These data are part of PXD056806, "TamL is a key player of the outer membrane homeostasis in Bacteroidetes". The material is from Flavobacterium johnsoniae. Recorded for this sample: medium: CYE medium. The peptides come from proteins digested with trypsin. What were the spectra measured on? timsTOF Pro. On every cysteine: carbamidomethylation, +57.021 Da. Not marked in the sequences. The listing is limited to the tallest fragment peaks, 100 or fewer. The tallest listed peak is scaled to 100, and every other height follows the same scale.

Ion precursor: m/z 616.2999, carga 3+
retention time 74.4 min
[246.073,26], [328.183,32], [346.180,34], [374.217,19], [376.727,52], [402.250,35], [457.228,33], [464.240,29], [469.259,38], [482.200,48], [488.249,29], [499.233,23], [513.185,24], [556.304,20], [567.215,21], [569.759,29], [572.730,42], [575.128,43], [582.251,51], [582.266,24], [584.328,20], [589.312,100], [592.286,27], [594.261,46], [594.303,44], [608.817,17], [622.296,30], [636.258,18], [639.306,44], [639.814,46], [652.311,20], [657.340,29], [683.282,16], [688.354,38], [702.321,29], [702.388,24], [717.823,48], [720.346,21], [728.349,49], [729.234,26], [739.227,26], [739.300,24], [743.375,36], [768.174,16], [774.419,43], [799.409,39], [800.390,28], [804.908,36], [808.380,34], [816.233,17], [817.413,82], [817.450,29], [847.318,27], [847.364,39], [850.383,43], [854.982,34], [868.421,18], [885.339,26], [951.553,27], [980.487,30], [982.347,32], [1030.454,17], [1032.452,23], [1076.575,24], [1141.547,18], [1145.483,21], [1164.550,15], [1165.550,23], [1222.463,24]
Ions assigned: y3+ at 374.217, y4+ at 488.249, y5+ at 589.312, y6+ at 702.388, y7+ at 817.413, y8+ at 980.487, y12++ at 728.349, b5+ at 592.286, b6+ at 720.346, b8+ at 1030.454, b9+ at 1145.483, y7-H2O+ at 799.409, y7-NH3+ at 800.390, b6-H2O+ at 702.321, b7-NH3+ at 850.383
Leading candidate: IFMAEQFYDITNAQR
Est. probability: 0.99
Formula: C83H123N21O25S | Backbone bonds with an ion: 9 of 14 | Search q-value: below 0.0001 | Species: Flavobacterium johnsoniae | Order not shown by the fragments: I1-M3, A4-E5, A13-R15